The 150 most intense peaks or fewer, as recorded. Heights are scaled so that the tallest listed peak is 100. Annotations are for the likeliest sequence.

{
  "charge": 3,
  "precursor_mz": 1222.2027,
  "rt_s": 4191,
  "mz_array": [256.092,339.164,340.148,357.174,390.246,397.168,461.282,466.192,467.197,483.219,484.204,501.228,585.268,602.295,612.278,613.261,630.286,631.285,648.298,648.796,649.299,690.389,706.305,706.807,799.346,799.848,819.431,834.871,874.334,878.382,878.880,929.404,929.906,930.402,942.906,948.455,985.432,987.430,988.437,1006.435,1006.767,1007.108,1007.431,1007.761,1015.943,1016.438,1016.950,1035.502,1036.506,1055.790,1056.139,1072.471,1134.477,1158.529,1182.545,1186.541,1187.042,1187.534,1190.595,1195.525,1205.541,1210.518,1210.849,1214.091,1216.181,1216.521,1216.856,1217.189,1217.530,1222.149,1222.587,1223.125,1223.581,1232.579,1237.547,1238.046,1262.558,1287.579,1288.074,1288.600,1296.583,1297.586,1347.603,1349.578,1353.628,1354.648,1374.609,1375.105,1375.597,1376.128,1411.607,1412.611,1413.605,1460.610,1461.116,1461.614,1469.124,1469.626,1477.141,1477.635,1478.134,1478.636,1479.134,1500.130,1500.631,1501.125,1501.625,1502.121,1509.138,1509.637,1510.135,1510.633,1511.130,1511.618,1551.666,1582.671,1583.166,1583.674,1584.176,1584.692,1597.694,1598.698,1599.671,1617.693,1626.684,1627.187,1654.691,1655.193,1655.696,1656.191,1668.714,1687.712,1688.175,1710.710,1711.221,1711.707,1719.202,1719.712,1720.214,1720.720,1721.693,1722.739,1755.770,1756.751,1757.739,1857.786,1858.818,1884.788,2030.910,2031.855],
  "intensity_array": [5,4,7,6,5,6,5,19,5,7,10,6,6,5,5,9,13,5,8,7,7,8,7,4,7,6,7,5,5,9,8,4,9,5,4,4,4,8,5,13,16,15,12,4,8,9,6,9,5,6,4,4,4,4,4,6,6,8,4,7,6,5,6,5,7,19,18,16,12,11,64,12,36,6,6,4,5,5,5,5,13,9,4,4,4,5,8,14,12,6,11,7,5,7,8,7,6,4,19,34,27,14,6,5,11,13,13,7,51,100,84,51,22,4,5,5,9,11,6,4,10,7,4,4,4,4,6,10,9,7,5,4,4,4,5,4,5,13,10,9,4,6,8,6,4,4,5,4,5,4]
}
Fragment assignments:
ion	m/z
y27^2+i	1509.64
y27^2+2i	1510.14
y27^2	1509.14
y27^2+3i	1510.63
y27-CH4SO^2+i	1477.64
y27-CH4SO^2+2i	1478.13
parent-NH3^3	1216.52
y27-CH4SO^2	1477.14
parent-NH3^3+i	1216.86
parent-NH3^3+2i	1217.19
y24^2+i	1375.11
y27-CH4SO^2+3i	1478.64
y27-NH3^2+2i	1501.63
b6-H2O	630.29
y31^2+i	1719.71
y11	1296.58
y27-NH3^2+i	1501.13
y24^2+2i	1375.60
parent-NH3^3+3i	1217.53
y27-NH3^2	1500.63
y28^2+2i	1583.67
y12	1411.61
y13	1597.69
y31^2+2i	1720.21
y30^2+i	1655.19
b5-NH3	484.20
y30^2+2i	1655.70
y11+i	1297.59
y9	1035.50
y15^2	878.38
y28^2+i	1583.17
y31^2+3i	1720.72
y17^2+i	1016.44
y26^2+i	1461.12
b6	648.30
y21^2+2i	1187.53
y15^2+i	878.88
y17^2	1015.94
y15	1755.77
y24^2	1374.61
y6	690.39
b5-H2O	483.22
parent-H2O^3	1216.18
y12+i	1412.61
y12^2	706.31
y13^2	799.35
y7	819.43
b3-NH3	340.15
y26^2	1460.61
y27-NH3^2+3i	1502.12
y30^2+3i	1656.19
y26^2+2i	1461.61
y13+i	1598.70
y21^2+i	1187.04
b5	501.23
y21^2	1186.54
b4-NH3	397.17
y13^2+i	799.85
y28^2+3i	1584.18
b3	357.17
y11-CH4SO	1232.58
y30^2	1654.69
y3	390.25
y4	461.28
b6-H2O+i	631.29
y31-NH3^2+i	1711.22
y28^2	1582.67
y31^2	1719.20
y23^2+i	1288.07
y9+i	1036.51
y14	1668.71
y14^2	834.87
y27-H2O^2	1500.13
y17	2030.91
y23^2	1287.58
y12+2i	1413.61
y10	1182.55
y31-NH3^2	1710.71
y12-CH4SO	1347.60
y18^2	1072.47
b3-H2O	339.16
y12^2+i	706.81
y8	948.46
b16-NH3	1617.69
Best match: QVEGSFPGDC(+71.04)TTGGNIFQSAWDNM(+15.99)SEETQASKR
P(correct): 0.90
Modifications: propionamide on C10 and oxidation on M24
Molecular formula: C152H230N44O58S2
Calculated mass: 3663.5842 Da
Intensity explained: 66%
Residues whose order the peaks leave open: Q1-V2, G4-S5, G8-D9, G13-N15, F17-Q18, T28-Q29, S31-R33

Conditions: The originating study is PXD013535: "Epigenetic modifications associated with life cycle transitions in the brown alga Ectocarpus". In terms of species, the sample is from Ectocarpus siliculosus. Sample details: strain: Ec32; material: histones from isolated nuclei; extract: acid-extracted histones, SDS-PAGE gel band, protease digest. Protein cleavage by trypsin. Precursors were fragmented using HCD; instrument: Q Exactive HF-X.